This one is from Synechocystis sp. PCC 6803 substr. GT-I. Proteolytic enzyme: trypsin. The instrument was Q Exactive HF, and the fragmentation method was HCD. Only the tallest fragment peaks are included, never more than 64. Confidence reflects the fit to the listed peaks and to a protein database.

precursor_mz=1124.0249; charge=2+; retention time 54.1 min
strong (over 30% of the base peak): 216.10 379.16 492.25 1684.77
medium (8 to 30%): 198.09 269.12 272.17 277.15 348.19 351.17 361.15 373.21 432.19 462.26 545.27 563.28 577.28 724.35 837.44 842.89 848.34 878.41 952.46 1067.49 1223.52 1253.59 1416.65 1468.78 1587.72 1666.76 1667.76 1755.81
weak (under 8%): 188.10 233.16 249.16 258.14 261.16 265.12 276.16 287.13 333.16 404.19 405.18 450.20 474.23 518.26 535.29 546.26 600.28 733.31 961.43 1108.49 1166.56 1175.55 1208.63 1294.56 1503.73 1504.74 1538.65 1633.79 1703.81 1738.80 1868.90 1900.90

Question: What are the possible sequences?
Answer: NTYIAPGNYSVDDIFN[+0.9840]SVEK, almost certain

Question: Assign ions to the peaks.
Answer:
  188.10 a2
  198.09 b2-H2O
  216.10 b2
  233.16 internal-IF-CO
  249.16 internal-YI-CO
  258.14 y2-H2O
  261.16 internal-IF
  265.12 internal-TY
  269.12 internal-PGN
  276.16 y2
  277.15 internal-YI
  348.19 internal-YIA
  351.17 a3
  361.15 b3-H2O
  379.16 b3
  432.19 internal-PGNY
  462.26 y4
  474.23 b4-H2O
  492.25 b4
  535.29 a5
  545.27 b5-H2O
  546.26 b5-NH3
  563.28 b5
  577.28 y5
  724.35 y6
  837.44 y7
  842.89 y15²⁺
  878.41 y16²⁺
  952.46 y8
  1067.49 y9
  1166.56 y10
  1253.59 y11
  1416.65 y12
  1587.72 y14
  1666.76 y15-H2O
  1667.76 y15-H2O 13C
  1684.77 y15
  1755.81 y16
  1868.90 y17